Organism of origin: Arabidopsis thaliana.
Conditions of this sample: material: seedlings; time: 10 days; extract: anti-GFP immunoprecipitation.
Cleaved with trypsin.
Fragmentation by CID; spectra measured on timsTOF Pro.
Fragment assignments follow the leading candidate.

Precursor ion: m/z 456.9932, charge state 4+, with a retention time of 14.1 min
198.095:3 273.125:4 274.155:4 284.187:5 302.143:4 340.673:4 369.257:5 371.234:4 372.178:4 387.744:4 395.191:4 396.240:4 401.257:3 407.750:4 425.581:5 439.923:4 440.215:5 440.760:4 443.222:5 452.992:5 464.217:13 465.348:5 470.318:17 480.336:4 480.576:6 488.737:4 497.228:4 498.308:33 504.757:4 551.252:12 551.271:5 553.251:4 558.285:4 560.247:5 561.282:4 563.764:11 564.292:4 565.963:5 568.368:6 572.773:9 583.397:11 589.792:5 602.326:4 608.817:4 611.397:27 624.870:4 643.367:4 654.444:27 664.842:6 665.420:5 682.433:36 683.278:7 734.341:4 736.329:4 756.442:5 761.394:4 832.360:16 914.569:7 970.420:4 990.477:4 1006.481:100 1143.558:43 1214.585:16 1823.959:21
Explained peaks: 464.22 y4; 551.25 y5; 736.33 y7; 1006.48 y10; 1143.56 y11; 1214.59 y12; 443.22 y13³⁺; 498.31 b4; 611.40 b5; 682.43 b6; 425.58 b12³⁺; 273.13 y2-NH3; 563.76 y11-NH3²⁺; 665.42 b6-NH3; 470.32 a4; 583.40 a5; 654.44 a6
Sequences that fit:
* LRVELAHGGRGQSSSDR, firm
Modifications: none
Theoretical neutral mass: 1823.9351 Da
Mass error: +4.7 ppm
Explained intensity: 60%
Residues the ladder does not order: L1-E4, G8-R10, G11-Q12, S14-R17